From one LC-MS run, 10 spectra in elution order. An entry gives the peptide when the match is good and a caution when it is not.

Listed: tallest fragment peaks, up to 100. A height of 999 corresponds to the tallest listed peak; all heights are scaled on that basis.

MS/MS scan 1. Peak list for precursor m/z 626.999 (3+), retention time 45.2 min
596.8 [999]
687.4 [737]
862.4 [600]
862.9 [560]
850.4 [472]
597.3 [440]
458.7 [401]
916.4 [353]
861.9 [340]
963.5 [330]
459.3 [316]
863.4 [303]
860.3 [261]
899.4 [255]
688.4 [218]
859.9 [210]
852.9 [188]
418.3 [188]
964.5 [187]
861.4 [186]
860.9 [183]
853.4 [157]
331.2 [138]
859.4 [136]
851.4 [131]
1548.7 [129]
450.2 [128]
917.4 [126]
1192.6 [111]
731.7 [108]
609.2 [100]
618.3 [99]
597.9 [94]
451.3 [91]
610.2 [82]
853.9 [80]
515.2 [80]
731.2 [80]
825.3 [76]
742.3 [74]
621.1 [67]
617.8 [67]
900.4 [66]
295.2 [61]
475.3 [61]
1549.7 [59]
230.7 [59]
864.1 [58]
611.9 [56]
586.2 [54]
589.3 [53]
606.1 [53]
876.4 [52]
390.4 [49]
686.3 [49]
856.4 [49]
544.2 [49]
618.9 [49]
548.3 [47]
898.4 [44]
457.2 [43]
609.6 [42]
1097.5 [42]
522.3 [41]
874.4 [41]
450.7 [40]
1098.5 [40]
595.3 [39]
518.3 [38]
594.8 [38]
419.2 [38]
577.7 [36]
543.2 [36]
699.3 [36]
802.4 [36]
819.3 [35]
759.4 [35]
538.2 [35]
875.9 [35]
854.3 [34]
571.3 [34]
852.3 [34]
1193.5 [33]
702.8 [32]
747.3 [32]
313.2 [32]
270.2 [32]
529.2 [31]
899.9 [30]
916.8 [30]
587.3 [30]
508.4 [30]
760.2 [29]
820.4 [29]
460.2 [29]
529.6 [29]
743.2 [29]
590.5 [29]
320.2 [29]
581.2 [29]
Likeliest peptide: (+304.21)-IGPDYIPTEEERR
Match confidence: very high
Mods: a TMTpro tag on the N-terminus; Monoisotopic mass: 1877.9808 Da; Protein match: OCIA domain-containing protein 1 (OCIAD1, Q9NX40); Protein's organism: Homo sapiens; Specificity: one end was not made by the enzyme; Stretches of unproven order: P3-D4, P7-E9
Explained peaks: 331.2 y2, 230.7 y3^2+, 589.3 y4, 916.4 y7, 458.7 y7^2+, 515.2 y8^2+, 1192.6 y9, 596.8 y9^2+, 702.8 y11^2+, 731.7 y12^2+, 418.3 b1, 475.3 b2, 687.4 b4, 850.4 b5, 963.5 b6, 1548.7 b11, 852.9 b12^2+, 571.3 y4-18, 802.4 y6-17, 898.4 y7-18, 899.4 y7-17, 450.2 y7-17^2+ or y7-18^2+, 419.2 b1 iso1, 688.4 b4 iso1, 851.4 b5 iso1, 964.5 b6 iso1, 1193.5 y9 iso1, 1549.7 b11 iso1

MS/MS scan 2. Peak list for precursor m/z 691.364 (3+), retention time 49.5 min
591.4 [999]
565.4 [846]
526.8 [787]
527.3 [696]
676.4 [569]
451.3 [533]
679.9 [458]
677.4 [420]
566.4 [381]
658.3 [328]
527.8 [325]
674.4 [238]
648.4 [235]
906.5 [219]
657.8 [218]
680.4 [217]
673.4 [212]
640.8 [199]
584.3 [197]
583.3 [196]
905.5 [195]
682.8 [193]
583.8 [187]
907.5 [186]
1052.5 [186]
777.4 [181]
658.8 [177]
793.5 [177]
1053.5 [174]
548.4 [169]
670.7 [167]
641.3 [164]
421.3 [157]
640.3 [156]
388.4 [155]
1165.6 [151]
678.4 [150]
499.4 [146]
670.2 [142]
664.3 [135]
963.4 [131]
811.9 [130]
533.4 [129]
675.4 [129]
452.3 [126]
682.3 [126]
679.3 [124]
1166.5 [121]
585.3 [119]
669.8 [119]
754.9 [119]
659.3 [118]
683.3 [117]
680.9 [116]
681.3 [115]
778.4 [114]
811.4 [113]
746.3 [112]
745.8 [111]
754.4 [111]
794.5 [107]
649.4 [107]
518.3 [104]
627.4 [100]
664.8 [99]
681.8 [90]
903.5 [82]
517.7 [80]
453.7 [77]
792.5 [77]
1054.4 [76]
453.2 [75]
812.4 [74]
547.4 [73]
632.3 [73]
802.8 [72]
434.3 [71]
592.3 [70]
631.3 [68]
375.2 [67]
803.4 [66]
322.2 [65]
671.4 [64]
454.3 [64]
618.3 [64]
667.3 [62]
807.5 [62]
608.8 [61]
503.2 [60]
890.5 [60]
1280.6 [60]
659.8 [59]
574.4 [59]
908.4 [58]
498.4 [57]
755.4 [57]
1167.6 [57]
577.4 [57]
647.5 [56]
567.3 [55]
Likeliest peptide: (+304.21)-EVDEQM(+15.99)LN(+0.98)VQNK(+304.21)
Match confidence: moderate
Alternative assignments: (+304.21)-EVDEQM(+15.99)LNVQ(+0.98)NK(+304.21) (very low)
Too few site-determining ions to place the modification firmly.
Explained peaks under the best match: 451.3 y1, 565.4 y2, 792.5 y4, 907.5 y5, 584.3 y7^2+, 533.4 b2, 777.4 b4, 905.5 b5, 1052.5 b6, 526.8 b6^2+, 1165.6 b7, 583.3 b7^2+, 1280.6 b8, 640.8 b8^2+, 754.9 b10^2+, 811.4 b11^2+, 547.4 y2-18, 548.4 y2-17, 676.4 y3-17, 890.5 y5-17, 517.7 b6-18^2+, 574.4 b7-18^2+, 648.4 b3 or y8^2+, 452.3 y1 iso1, 566.4 y2 iso1, 778.4 b4 iso1, 908.4 y5 iso1, 1166.5 b7 iso1

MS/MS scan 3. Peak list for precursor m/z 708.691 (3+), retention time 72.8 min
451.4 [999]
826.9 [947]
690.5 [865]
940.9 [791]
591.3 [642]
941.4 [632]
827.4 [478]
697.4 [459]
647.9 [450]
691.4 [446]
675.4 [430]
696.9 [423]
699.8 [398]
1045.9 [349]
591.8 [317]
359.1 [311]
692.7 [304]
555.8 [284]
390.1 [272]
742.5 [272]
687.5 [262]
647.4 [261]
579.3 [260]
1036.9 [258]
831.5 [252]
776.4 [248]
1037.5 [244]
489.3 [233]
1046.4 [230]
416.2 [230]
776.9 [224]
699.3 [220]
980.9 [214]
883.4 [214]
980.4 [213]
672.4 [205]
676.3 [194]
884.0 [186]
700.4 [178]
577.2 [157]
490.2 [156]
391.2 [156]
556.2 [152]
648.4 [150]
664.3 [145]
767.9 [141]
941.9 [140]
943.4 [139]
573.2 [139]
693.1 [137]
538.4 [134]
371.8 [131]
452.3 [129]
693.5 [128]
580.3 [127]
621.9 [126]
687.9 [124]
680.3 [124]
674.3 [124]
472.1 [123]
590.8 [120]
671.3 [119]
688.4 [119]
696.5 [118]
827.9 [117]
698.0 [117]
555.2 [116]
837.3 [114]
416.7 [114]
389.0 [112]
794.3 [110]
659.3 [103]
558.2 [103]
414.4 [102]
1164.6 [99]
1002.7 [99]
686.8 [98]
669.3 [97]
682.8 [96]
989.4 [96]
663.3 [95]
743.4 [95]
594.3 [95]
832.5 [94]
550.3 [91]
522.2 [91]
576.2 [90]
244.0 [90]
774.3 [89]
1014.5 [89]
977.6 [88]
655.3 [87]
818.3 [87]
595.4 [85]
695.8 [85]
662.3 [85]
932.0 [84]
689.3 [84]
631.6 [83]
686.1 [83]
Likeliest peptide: DQDLTQEIAM(+15.99)EHFVK(+304.21)
Match confidence: high
Alternative assignments: DQDLTQEIAMEH(+15.99)FVK(+304.21) (very low)
Too few site-determining ions to place the modification firmly.
Mods: oxidation on M10 and a TMTpro tag on K15; Monoisotopic mass: 2123.0530 Da; Protein match: A-kinase anchor protein 8-like (AKAP8L, Q9ULX6); Protein's organism: Homo sapiens; Stretches of unproven order: D1-Q2, Q6-E7, M10-H12
Explained peaks under the best match: 451.4 y1, 550.3 y2, 697.4 y3, 591.3 y7^2+, 647.9 y8^2+, 776.4 y10^2+, 826.9 y11^2+, 883.4 y12^2+, 940.9 y13^2+, 244.0 b2, 359.1 b3, 573.2 b5, 943.4 b8, 1014.5 b9, 837.3 b14^2+, 555.2 b5-18, 472.1 b4 or b8^2+, 452.3 y1 iso1

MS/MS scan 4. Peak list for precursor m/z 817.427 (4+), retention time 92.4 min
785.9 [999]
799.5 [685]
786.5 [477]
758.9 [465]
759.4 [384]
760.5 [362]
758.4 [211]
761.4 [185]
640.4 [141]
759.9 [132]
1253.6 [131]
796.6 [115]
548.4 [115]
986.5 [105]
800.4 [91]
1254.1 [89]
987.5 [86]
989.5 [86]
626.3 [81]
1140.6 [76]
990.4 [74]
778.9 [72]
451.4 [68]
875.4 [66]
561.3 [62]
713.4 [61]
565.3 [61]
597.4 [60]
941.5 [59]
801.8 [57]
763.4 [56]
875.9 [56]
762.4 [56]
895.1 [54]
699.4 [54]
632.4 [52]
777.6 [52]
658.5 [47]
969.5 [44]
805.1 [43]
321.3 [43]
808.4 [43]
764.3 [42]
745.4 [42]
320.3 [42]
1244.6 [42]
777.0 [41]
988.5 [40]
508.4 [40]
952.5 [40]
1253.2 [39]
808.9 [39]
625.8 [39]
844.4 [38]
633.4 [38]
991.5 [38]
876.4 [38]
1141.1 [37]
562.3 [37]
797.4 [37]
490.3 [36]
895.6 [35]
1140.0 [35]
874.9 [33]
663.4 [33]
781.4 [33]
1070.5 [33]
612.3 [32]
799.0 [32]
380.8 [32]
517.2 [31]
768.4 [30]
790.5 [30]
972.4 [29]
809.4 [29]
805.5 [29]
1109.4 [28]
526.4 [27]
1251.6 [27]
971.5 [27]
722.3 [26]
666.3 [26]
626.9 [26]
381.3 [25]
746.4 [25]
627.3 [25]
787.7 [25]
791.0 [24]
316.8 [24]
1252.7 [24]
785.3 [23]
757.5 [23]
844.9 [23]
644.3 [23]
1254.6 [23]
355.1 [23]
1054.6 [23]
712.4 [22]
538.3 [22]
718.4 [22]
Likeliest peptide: (+304.21)-GQAAQPEPSTGFTATPPAPDSPQEPLVLR as its M+3 isotope
Match confidence: moderate
Alternative assignments: (+304.21)-GQAAQPEPSTGFTATPPAPDSPQ(+0.98)EPLVLR as its M+2 isotope (very low)
The 1 Da shift has two readings: isotope or deamidation.
Protein match: Transmembrane and ubiquitin-like domain-containing protein 1 (TMUB1, Q9BVT8); Protein's organism: Homo sapiens
Explained peaks under the best match: 597.4 y5, 758.9 y14^2+, 490.3 b2, 561.3 b3, 632.4 b4, 986.5 b7, 1253.6 b10-18

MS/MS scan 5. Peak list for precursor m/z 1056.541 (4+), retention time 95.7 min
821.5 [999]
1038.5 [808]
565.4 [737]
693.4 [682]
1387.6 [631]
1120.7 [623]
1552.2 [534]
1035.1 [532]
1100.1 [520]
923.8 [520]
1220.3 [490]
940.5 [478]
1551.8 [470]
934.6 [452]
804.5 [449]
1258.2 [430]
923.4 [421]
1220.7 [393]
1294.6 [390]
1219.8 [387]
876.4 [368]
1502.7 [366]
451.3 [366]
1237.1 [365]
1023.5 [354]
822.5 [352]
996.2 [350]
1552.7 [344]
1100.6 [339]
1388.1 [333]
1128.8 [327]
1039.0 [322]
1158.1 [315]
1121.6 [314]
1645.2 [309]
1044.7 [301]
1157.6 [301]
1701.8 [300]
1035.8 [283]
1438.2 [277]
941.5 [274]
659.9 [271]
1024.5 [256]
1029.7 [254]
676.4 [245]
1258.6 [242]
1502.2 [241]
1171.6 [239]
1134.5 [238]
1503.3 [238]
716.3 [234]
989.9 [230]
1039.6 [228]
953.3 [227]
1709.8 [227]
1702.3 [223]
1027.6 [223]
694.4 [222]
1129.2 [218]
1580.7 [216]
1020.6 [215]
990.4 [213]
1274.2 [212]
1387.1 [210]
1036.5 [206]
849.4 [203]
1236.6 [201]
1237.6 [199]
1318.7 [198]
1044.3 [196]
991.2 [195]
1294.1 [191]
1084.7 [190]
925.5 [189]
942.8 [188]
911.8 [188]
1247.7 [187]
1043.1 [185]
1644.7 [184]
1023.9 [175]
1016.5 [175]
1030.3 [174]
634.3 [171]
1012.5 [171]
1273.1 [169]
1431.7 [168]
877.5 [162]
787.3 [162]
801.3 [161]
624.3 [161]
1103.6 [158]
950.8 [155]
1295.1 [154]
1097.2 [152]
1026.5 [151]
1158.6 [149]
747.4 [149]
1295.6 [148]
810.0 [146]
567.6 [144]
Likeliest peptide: (+304.21)-EAELENSGLALYDGK(+304.21)DGTDGETEVGEIQQNK(+304.21) as its M+1 isotope
Match confidence: very high
Mods: a TMTpro tag on the N-terminus, a TMTpro tag on K15 and a TMTpro tag on K31; Monoisotopic mass: 4221.1383 Da; Protein match: Zinc finger CCHC domain-containing protein 8 (ZCCHC8, Q6NZY4); Protein's organism: Homo sapiens; Stretches of unproven order: E1-E3, S7-G8, L11-D13, G14-K15, G17-T18, G20-T22, G25-E26
Explained peaks: 451.3 y1, 565.4 y2, 693.4 y3, 821.5 y4, 934.6 y5, 1120.7 y7, 1219.8 y8, 1012.5 y16^2+, 634.3 b3, 747.4 b4, 876.4 b5, 990.4 b6, 1134.5 b8, 1247.7 b9, 1318.7 b10, 1709.8 b13, 1100.1 b15^2+, 1158.1 b16^2+, 1237.1 b18^2+, 1294.6 b19^2+, 1438.2 b22^2+, 1502.7 b23^2+, 1552.2 b24^2+, 1645.2 b26^2+, 1701.8 b27^2+, 676.4 y3-17, 1103.6 y7-17, 1431.7 b11 or y10-18, 694.4 y3 iso1, 822.5 y4 iso1, 877.5 b5 iso1, 1121.6 y7 iso1

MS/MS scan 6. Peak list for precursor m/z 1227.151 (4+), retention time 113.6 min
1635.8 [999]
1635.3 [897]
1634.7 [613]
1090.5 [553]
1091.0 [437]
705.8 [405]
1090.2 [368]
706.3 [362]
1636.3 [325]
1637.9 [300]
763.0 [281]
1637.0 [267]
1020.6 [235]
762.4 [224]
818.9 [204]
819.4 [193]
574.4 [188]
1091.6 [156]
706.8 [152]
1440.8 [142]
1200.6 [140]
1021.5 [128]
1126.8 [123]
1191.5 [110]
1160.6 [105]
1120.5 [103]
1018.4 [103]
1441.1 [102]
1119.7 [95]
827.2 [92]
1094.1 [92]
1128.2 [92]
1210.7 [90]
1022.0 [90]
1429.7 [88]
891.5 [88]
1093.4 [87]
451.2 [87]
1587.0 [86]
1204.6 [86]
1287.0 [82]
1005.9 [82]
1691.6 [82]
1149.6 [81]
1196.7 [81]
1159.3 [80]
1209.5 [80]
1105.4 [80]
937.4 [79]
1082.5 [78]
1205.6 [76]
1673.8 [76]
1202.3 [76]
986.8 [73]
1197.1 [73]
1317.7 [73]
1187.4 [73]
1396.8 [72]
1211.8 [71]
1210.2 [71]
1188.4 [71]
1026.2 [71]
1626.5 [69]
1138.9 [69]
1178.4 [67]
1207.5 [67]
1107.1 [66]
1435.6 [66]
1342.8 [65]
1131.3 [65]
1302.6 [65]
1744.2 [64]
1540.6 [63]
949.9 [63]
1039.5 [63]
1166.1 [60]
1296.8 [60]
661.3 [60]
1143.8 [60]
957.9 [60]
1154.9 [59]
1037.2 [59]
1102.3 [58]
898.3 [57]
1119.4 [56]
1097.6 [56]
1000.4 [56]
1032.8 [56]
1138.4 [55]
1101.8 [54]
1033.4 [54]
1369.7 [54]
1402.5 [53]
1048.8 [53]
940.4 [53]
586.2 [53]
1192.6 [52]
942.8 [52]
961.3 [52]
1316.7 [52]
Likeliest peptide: (+304.21)-VAVSTEEVQYLIPPESQVEK(+304.21)PVAEDEPAAGDK(+304.21)PAAAEQ as its M+1 isotope
Match confidence: high
Mods: a TMTpro tag on the N-terminus, a TMTpro tag on K20 and a TMTpro tag on K32; Monoisotopic mass: 4903.5800 Da; Protein match: Coiled-coil domain-containing protein 32 (CCDC32, Q9BV29); Protein's organism: Homo sapiens; Stretches of unproven order: V1-V3, Q9-L11, P13-E19, K20-E24, D25-E26, P27-K32, P33-Q38
Explained peaks: 586.2 y6, 1429.7 y12, 1673.8 y14, 1635.3 y26^2+, 1090.5 y26^3+, 1691.6 y27^2+, 1128.2 y27^3+, 574.4 b3, 661.3 b4, 762.4 b5, 891.5 b6, 1020.6 b7, 1119.7 b8, 1202.3 b19^2+, 1440.8 b32^3+, 1021.5 b7 iso1

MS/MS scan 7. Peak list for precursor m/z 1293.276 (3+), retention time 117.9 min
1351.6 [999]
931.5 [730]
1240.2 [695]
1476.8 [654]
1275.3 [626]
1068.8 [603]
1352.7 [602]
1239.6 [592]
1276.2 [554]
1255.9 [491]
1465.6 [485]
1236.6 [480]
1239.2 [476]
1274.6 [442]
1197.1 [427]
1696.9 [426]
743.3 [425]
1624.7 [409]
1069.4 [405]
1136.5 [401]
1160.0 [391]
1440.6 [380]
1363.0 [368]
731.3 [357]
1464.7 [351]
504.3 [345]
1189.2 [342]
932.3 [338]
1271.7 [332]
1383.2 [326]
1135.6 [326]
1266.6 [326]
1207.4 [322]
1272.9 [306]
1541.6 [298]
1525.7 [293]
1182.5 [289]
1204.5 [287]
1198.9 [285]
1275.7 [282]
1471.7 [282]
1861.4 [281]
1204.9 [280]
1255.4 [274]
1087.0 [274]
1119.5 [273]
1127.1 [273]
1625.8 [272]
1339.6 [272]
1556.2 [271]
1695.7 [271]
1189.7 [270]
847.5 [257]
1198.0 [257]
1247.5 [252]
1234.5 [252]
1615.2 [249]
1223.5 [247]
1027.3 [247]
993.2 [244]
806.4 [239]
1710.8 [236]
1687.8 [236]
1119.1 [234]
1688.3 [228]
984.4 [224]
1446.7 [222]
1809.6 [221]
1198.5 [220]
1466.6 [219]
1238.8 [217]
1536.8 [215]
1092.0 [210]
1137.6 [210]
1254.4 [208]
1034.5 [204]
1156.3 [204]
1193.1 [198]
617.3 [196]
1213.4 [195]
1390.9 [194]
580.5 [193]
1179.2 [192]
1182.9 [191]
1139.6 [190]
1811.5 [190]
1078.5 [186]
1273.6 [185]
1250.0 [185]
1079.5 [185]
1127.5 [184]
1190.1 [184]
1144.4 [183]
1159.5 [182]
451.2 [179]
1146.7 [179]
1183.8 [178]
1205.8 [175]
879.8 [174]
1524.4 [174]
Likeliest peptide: (+304.21)-EGASPTSSSNEDSAANGSAETSALDTGFSLNLSELR as its M+1 isotope
Match confidence: moderate
Alternative assignments: (+304.21)-EGASPTSSSNEDSAAN(+0.98)GSAETSALDTGFSLNLSELR (very low)
The 1 Da shift has two readings: isotope or deamidation.
Protein match: Pro-interleukin-16 (IL16, Q14005); Protein's organism: Homo sapiens
Explained peaks under the best match: 504.3 y4, 617.3 y5, 731.3 y6, 931.5 y8, 1078.5 y9, 1135.6 y10, 1236.6 y11, 1464.7 y13, 1034.5 y20^2+, 1127.1 y22^2+, 1615.2 y32^2+, 847.5 b6, 1624.7 b14, 1695.7 b15, 1809.6 b16, 1207.4 b23^2+, 1687.8 b32^2+, 1446.7 y13-18, 1204.5 b10-18, 1525.7 a13, 1351.6 y12 or b11, 1625.8 b14 iso1

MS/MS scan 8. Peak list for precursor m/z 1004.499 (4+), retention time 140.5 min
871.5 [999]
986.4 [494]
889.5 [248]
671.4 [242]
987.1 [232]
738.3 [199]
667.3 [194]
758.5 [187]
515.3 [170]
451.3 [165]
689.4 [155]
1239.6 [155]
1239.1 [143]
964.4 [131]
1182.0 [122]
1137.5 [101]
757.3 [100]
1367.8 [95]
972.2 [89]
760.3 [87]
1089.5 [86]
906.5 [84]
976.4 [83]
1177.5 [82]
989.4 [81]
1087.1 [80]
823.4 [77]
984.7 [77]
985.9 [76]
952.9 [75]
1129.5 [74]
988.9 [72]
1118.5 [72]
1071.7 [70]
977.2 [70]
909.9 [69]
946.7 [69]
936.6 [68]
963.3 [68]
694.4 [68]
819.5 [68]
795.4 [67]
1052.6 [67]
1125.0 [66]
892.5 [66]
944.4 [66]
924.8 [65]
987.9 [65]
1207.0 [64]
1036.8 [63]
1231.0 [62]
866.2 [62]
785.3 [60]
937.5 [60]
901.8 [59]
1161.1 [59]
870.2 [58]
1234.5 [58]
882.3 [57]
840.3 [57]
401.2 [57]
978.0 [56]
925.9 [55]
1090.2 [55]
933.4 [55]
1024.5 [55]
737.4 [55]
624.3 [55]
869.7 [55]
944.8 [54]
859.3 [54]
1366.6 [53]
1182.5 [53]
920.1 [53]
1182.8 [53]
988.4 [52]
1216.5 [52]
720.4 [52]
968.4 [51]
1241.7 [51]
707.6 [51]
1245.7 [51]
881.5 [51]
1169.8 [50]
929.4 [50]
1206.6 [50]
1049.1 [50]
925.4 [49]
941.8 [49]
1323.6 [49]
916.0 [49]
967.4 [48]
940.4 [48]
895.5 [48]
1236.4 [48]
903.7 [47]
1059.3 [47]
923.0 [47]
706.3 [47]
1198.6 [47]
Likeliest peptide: (+304.21)-K(+304.21)M(+15.99)AVDALEYDESAEDANPAGALEEILENPER as its M+1 isotope
Match confidence: high
Mods: a TMTpro tag on the N-terminus, a TMTpro tag on K1 and oxidation on M2; Monoisotopic mass: 4012.9709 Da; Protein match: Transcription elongation factor SPT6 (SUPT6H, Q7KZ85); Protein's organism: Homo sapiens; Stretches of unproven order: K1-S12, A13-E14, D15-A16, P18-A21, L22-I25, L26-E27, P29-R31
Explained peaks: 401.2 y3, 515.3 y4, 757.3 y6, 1241.7 y10, 989.4 b12^2+, 1089.5 b14^2+, 1182.0 b16^2+, 1239.6 b17^2+, 1137.5 b15-18^2+

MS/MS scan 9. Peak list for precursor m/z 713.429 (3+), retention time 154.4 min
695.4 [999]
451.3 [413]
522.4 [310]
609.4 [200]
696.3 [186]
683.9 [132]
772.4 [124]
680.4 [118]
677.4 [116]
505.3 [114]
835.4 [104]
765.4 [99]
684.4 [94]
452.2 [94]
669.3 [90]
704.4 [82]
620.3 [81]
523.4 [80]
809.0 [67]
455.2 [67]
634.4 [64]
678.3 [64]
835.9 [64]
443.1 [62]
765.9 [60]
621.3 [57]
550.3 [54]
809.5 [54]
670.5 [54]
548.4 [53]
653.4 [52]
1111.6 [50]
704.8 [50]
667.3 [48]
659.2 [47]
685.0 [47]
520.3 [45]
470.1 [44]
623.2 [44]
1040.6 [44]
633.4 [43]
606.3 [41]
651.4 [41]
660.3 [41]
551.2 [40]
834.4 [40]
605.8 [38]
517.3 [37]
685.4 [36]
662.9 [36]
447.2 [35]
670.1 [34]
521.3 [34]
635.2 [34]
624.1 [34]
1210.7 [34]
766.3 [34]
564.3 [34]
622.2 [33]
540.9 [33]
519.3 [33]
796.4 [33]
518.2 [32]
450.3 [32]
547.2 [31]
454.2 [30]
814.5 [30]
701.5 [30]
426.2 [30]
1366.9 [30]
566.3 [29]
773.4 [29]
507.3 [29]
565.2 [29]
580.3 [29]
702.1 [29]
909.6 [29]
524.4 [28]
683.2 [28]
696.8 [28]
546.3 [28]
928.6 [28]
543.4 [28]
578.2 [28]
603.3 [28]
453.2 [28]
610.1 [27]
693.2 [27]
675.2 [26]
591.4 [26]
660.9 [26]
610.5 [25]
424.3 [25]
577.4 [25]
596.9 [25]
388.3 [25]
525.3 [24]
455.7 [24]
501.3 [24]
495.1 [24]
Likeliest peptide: VTATVAGLTLLAVGVYSAK(+304.21)
Match confidence: very high
Mods: a TMTpro tag on K19; Monoisotopic mass: 2137.2683 Da; Stretches of unproven order: V1-A6, G7-T9, G14-V15
Explained peaks: 451.3 y1, 522.4 y2, 609.4 y3, 772.4 y4, 928.6 y6, 543.4 b6, 814.5 b9, 1040.6 b11, 1111.6 b12, 1210.7 b13, 1366.9 b15, 683.9 b15^2+, 765.4 b16^2+, 505.3 y2-17, 704.4 y11-18^2+, 695.4 b8-18, 835.4 b18-18^2+, 452.2 y1 iso1, 523.4 y2 iso1, 696.3 b8-18 iso1, 773.4 y4 iso1

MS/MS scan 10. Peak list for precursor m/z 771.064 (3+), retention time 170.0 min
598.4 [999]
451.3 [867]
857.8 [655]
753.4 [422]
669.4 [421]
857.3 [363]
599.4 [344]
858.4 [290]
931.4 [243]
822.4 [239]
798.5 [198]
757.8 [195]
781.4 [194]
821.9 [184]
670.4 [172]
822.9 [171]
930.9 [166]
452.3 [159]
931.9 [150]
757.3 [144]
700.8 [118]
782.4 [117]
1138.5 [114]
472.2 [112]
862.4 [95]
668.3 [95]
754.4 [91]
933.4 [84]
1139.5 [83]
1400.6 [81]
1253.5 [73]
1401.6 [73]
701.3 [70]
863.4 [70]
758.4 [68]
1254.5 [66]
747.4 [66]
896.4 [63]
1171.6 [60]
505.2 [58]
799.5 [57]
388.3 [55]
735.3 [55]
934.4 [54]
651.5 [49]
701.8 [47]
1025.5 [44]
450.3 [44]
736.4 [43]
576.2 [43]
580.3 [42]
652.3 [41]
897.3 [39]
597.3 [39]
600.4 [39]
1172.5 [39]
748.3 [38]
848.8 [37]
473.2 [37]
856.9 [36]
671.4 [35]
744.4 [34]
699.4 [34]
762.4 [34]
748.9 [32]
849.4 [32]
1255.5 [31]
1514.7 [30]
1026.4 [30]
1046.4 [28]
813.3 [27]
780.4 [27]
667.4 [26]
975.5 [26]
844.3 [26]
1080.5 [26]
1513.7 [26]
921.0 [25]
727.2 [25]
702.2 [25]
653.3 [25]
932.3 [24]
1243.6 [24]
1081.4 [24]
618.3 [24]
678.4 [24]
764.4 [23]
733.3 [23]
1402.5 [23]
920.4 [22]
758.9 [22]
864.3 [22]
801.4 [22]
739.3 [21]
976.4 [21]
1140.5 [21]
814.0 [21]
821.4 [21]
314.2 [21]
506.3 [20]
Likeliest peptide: NQDNPVIDEIDFLEAFK(+304.21)
Match confidence: very high
Mods: a TMTpro tag on K17; Monoisotopic mass: 2310.1704 Da; Protein match: ATPase family gene 2 protein homolog B (AFG2B, Q9BVQ7); Protein's organism: Homo sapiens; Stretches of unproven order: N1-N4, P5-V6
Explained peaks: 451.3 y1, 598.4 y2, 669.4 y3, 798.5 y4, 472.2 b4, 668.3 b6, 781.4 b7, 896.4 b8, 1025.5 b9, 1138.5 b10, 1253.5 b11, 1400.6 b12, 700.8 b12^2+, 1513.7 b13, 757.8 b13^2+, 821.9 b14^2+, 857.8 b15^2+, 931.4 b16^2+, 780.4 y4-18, 764.4 b7-17, 452.3 y1 iso1, 473.2 b4 iso1, 599.4 y2 iso1, 670.4 y3 iso1, 782.4 b7 iso1, 799.5 y4 iso1, 897.3 b8 iso1, 1026.4 b9 iso1, 1139.5 b10 iso1, 1254.5 b11 iso1, 1401.6 b12 iso1

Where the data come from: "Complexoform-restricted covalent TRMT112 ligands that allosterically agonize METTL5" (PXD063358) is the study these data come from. The sample under study is from Homo sapiens. Conditions of this sample: strain: Ramos; material: cells; extract: streptavidin enrichment of probe-labelled proteins (protein-directed ABPP); method: TMT multiplex, MS3, Orbitrap; multiplexed conditions: DMSO or competitors FWG-1A, FWG-1B, FWG-2A, FWG-2B (50 µM, 3 h) followed by alkyne probes FWG-3A, FWG-3B, FWG-4A, FWG-4B (10 µM, 1 h); fraction: 05. Cleaved with trypsin. Dissociation method: CID. MS2 resolution: low (0.5 m/z tolerance).